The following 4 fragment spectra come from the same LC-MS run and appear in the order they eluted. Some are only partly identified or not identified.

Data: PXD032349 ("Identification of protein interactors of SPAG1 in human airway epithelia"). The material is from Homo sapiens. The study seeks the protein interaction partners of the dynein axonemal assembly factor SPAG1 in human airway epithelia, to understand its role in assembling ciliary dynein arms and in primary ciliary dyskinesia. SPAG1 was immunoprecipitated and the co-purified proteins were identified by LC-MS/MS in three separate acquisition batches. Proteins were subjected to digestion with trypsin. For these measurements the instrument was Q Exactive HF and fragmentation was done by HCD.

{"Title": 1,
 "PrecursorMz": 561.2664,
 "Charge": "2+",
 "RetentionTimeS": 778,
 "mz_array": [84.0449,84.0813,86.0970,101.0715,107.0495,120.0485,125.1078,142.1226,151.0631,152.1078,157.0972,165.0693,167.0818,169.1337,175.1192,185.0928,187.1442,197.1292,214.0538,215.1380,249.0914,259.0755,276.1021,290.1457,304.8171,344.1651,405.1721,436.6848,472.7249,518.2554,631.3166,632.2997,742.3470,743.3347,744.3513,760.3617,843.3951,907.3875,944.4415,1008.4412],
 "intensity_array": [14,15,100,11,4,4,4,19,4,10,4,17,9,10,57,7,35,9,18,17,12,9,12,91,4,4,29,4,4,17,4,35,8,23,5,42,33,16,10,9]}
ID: ITM(ox)QNLN(deam)DR, about even; or LTM(ox)QNLN(deam)DR, about even
Matched peaks under the best match: 84.04 is imm(Q-NH3), 86.10 is imm(L/I), 101.07 is imm(Q), 175.12 is y1, 187.14 is a2, 197.13 is b2-H2O, 215.14 is b2, 249.09 is TM(ox) internal, 276.10 is M(ox)Q internal, 290.15 is y2, 344.17 is b3-H2O, 405.17 is y3, 518.26 is y4, 632.30 is y5, 742.35 is y6-H2O, 743.33 is y6-NH3, 760.36 is y6, 843.40 is y7-CH4SO, 907.39 is y7, 944.44 is y8-CH4SO, 1008.44 is y8

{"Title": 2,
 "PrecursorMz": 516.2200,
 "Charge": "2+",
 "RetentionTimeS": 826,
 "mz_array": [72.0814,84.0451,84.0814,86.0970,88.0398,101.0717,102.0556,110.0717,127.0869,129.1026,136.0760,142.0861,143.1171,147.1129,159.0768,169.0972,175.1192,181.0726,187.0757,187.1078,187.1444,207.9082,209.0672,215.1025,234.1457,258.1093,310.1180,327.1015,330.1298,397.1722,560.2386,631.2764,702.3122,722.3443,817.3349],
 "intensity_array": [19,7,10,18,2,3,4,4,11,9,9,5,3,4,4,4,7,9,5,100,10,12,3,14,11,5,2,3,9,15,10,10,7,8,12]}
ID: DVDAAYM(diox)SK, highly likely
Calculated mass: 1030.4277 Da
Explained intensity: 68%
Protein: Keratin, type II cytoskeletal 7 (KRT7, P08729)
Matched peaks: 72.08 is imm(V), 84.08 is imm(K-NH3), 88.04 is a1, 129.10 is y1-H2O, 136.08 is imm(Y), 147.11 is y1, 187.11 is a2, 215.10 is b2, 234.15 is y2, 258.11 is DAA internal, 327.10 is YM(diox) internal, 330.13 is b3, 397.17 is y3, 560.24 is y4, 631.28 is y5, 702.31 is y6, 817.33 is y7

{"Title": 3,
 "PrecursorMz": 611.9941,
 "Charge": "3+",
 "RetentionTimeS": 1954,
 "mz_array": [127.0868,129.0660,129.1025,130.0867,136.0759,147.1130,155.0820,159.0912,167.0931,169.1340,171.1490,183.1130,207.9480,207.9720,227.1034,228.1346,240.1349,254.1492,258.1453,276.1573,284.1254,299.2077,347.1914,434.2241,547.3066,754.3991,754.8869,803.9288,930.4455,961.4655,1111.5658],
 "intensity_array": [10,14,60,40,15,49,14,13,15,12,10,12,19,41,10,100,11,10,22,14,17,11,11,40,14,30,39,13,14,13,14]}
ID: AGVVGPELH(cam)EQLLSAEK, about even; or AGVVGPELHE(cam)QLLSAEK, less likely
Matched peaks under the best match: 127.09 is GP-CO internal, 129.07 is b2, 129.10 is y1-H2O, 130.09 is y1-NH3, 147.11 is y1, 155.08 is GP internal, 227.10 is PE internal, 228.13 is b3, 254.15 is VGP internal, 258.15 is y2-H2O, 276.16 is y2, 284.13 is GPE internal, 347.19 is y3, 434.22 is y4, 547.31 is y5, 754.40 is y13^2+, 803.93 is y14^2+, 1111.57 is y9

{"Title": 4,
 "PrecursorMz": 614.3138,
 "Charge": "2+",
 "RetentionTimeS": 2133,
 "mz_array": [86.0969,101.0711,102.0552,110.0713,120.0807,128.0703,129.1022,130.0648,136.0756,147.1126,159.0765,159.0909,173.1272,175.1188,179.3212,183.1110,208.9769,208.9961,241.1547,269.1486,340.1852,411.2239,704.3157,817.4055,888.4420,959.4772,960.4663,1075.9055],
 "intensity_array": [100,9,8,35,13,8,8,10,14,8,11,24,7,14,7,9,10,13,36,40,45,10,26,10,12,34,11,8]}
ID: (+26)-LEAAIAEAEER, highly likely
Calculated mass: 1226.6143 Da
Explained intensity: 62%
Protein: Keratin, type II cytoskeletal 7 (KRT7, P08729)
Matched peaks: 86.10 is imm(L/I), 102.06 is imm(E), 175.12 is y1, 241.15 is a2, 269.15 is b2, 340.19 is b3, 411.22 is b4, 704.32 is y6, 817.41 is y7, 888.44 is y8, 959.48 is y9